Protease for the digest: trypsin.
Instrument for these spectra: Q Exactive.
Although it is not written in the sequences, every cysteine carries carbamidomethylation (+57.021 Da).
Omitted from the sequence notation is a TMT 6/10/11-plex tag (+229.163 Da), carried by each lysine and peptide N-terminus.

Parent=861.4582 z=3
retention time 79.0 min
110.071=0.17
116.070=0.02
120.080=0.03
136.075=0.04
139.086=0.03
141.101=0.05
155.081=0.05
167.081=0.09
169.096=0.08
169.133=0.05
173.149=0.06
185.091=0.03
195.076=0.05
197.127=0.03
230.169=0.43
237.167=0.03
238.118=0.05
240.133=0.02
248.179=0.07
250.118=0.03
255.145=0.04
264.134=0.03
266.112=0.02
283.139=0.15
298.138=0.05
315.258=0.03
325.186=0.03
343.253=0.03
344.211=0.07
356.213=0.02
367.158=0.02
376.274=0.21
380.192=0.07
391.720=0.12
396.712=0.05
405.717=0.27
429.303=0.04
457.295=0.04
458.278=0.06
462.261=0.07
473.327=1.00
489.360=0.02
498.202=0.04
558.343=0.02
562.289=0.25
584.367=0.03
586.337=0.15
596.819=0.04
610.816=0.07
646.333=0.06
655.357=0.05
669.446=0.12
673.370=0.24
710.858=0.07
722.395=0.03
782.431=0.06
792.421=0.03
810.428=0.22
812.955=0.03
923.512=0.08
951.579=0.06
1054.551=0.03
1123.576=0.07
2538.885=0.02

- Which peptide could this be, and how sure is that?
  NLESHLMS[Phospho]PAEIPGQPVPK
ID confidence: fairly high
Other candidates: none close

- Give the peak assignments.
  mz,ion
376.274,y1
473.327,y2
237.167,y2^2
669.446,y4
951.579,y7
344.211,b1
457.295,b2
586.337,b3
673.370,b4
810.428,b5
405.717,b5^2
923.512,b6
462.261,b6^2
1054.551,b7
655.357,b4-18
792.421,b5-18
396.712,b5-18^2
1123.576,b8-98
562.289,b8-98^2
610.816,b9-98^2
646.333,b10-98^2
710.858,b11-98^2
429.303,a2
558.343,a3
782.431,a5
141.101,int. PA-28
155.081,int. PG
169.096,int. PA
169.133,int. PV-28
197.127,int. PV
283.139,int. PGQ
298.138,int. PAE
325.186,int. QPV
380.192,int. PGQP
110.071,immonium H
230.169,whole tag

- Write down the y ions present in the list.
  y1, y2, y4 and y7.

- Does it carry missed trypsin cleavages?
  No site was missed.